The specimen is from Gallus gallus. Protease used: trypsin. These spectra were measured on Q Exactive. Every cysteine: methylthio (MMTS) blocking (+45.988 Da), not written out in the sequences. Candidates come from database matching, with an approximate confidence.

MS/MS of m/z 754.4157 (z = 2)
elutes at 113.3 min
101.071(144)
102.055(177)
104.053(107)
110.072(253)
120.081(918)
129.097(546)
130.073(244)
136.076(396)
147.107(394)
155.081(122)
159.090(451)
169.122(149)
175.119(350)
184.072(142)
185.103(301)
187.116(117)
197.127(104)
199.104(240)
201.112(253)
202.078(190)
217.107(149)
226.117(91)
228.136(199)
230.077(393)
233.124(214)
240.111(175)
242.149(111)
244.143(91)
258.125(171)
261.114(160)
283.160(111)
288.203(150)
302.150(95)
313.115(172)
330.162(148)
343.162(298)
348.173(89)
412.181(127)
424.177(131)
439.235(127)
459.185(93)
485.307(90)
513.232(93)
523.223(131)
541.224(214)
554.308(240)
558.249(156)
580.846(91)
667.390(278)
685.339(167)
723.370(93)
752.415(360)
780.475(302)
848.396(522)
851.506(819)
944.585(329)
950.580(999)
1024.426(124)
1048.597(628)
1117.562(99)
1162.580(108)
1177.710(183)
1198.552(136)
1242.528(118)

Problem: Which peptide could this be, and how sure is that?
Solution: GGSEQVVALLHEIR (firm)

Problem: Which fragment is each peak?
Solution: y1 at 175.119; y2 at 288.203; y4 at 554.308; y5 at 667.390; y6 at 780.475; y7 at 851.506; y8 at 950.580; y10 at 1177.710; b5 at 459.185; b6 at 558.249; y10-17^2 at 580.846; b3-18 at 184.072; b4-18 at 313.115; b6-17 at 541.224; immonium Q at 101.071; immonium E at 102.055; immonium H at 110.072

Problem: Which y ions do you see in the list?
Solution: y1, y2, y4, y5, y6, y7, y8 and y10.

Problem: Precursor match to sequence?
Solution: The calculated m/z equals 754.4150; accordingly, the error equals +0.9 ppm.

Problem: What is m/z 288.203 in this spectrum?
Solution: It is y2 at m/z 288.203: the last 2 residues (IR), charge 1+.